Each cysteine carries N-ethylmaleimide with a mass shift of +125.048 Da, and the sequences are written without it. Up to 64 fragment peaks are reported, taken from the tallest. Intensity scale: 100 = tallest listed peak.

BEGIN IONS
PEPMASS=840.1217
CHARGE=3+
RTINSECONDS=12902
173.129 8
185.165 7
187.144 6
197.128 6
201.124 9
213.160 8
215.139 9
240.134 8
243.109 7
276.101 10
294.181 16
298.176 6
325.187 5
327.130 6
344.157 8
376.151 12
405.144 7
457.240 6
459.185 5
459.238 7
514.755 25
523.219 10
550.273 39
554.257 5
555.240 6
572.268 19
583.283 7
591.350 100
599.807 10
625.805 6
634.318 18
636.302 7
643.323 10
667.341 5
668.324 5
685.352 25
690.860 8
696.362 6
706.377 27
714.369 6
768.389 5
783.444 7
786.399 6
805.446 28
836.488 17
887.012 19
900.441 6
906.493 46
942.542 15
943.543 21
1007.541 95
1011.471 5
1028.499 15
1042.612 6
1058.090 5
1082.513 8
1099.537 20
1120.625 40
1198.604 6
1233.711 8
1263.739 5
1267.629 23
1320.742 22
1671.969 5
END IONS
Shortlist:
1. ITQNDITNQAVSLITTVDPSIFK 99%
Modified residues: none
Calculated mass: 2517.3326 Da
Neutral mass: 2517.343 Da
Stretches of unproven order: I1-T2, Q3-N4, P19-I21, F22-K23
Ion assignments: 591.350: y_5 | 1007.541: y_9 | 906.493: y_8 | 1120.625: y_10 | 805.446: y_7 | 706.377: y_6 | 685.352: b_6 | 1267.629: b_12-H2O | 1320.742: y_12 | 1099.537: b_10 | 572.268: b_5 | 294.181: y_2 | 1028.499: b_9 | 201.124: int(SL) | 215.139: b_2 | 1082.513: b_10-NH3 | 344.157: int(TQN) | 173.129: int(SL-CO) | 1233.711: y_11 | 243.109: int(QN) | 786.399: b_7 | 187.144: a_2 | 1198.604: b_11 | 197.128: b_2-H2O | 457.240: b_4 | 298.176: int(PSI) | 555.240: b_5-NH3 | 900.441: b_8 | 667.341: b_6-H2O | 459.185: int(TQND) | 325.187: b_3-H2O | 768.389: b_7-H2O | 554.257: b_5-H2O | 668.324: b_6-NH3 | 1011.471: b_9-NH3

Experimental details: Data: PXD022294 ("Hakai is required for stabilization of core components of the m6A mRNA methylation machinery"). Taxonomy: Drosophila melanogaster. The digesting enzyme was trypsin. Measured on Q Exactive Plus (HCD).